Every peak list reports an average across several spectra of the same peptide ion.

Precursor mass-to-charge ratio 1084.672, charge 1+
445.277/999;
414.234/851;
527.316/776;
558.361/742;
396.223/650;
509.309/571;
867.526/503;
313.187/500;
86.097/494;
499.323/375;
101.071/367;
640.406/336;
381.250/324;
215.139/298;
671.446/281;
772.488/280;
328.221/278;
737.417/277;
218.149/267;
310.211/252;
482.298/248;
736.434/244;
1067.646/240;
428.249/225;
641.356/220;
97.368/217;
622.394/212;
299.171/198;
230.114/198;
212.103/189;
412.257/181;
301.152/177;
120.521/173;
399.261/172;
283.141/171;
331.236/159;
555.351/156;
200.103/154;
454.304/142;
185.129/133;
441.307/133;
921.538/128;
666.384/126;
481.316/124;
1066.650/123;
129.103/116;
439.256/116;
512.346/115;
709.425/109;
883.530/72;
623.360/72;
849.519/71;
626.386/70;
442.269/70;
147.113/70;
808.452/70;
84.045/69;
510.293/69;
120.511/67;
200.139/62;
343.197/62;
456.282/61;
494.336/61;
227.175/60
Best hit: IAQTLLNLAK
Assignment confidence: 99%
Alternative assignments: none in contention
Mods: none | Share of listed intensity explained: 78% | From protein: DNA-binding transcriptional dual regulator CRP (crp, P0ACJ8) | Location: 144-153 | Protein's organism: Escherichia coli | Stretches of unproven order: I1-A2
Matched peaks: Q-17 immonium at 84.045 | L/I immonium at 86.097 | Q immonium at 101.071 | y1-18 at 129.103 | y1 at 147.113 | b2 at 185.129 | int(AQ) at 200.103 | y2-18 at 200.139 | int(QT-18) at 212.103 | int(TL) at 215.139 | y2 at 218.149 | int(LL) at 227.175 | int(QT) at 230.114 | int(AQT-18) at 283.141 | int(NLA) at 299.171 | int(AQT) at 301.152 | int(TLL-18) at 310.211 | b3 at 313.187 | int(TLL) at 328.221 | y3 at 331.236 | int(QTL) at 343.197 | int(LNLA) at 412.257 | b4 at 414.234 | int(TLLN) at 442.269 | y4 at 445.277 | int(LLNL) at 454.304 | int(QTLL) at 456.282 | a5 at 499.323 | b5-18 at 509.309 | b5-17 at 510.293 | b5 at 527.316 | y5 at 558.361 | b6-18 at 622.394 | b6 at 640.406 | y6 at 671.446 | b7-18 at 736.434 | b7-17 at 737.417 | y7 at 772.488 | b8-18 at 849.519 | b8 at 867.526 | y8-17 at 883.530 | b9-17 at 921.538 | prec-18 at 1066.650 | prec-17 at 1067.646

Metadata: Source organism: Escherichia coli. The method of fragmentation was HCD.